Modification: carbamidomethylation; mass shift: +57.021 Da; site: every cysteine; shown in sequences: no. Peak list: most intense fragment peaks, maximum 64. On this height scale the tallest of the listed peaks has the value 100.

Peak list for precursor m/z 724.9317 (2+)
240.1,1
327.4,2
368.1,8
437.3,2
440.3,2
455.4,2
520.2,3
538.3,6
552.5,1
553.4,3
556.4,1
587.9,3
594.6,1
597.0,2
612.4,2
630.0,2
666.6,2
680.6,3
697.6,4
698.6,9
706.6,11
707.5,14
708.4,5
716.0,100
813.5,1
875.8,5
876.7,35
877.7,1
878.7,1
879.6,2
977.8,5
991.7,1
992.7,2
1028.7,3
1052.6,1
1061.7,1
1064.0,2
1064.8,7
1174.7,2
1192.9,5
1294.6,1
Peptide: QQQSTPIIIITAK(+8), probability 0.99
Modified residues: a heavy SILAC label on K13
Elemental formula: C58[13C]6H113N15[15N]2O20
Error: -0.1 ppm
Matched intensity: 67%
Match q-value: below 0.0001
Source protein: Response regulator ArlR (arlR, P0C000)
Protein positions: 69-81
Taxon: Staphylococcus aureus
Observed mass: 1447.849 Da
Stretches of unproven order: P6-I7, I10-K13
Fragment annotation: 240.1 b_2-NH3, 368.1 b_3-NH3, 440.3 y_4, 553.4 y_5, 556.4 b_5-NH3, 587.9 y_11-H2O++, 666.6 y_6, 716.0 parent-H2O++, 876.7 y_8, 877.7 y_8 iso1, 879.6 b_8-NH3, 977.8 y_9, 991.7 b_9-H2O, 1064.8 y_10, 1192.9 y_11

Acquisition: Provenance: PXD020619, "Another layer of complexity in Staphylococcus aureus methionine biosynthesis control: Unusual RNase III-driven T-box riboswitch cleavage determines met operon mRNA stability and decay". The sample originates from Staphylococcus aureus subsp. aureus str. Newman. Recorded for this sample: strain: Newman; material: cells; medium: chemically defined medium without methionine; treatment: methionine addition after methionine deprivation; dose: 10 mM methionine. Digestion was done with trypsin. Fragment masses are of low resolution, good to about 0.5 m/z.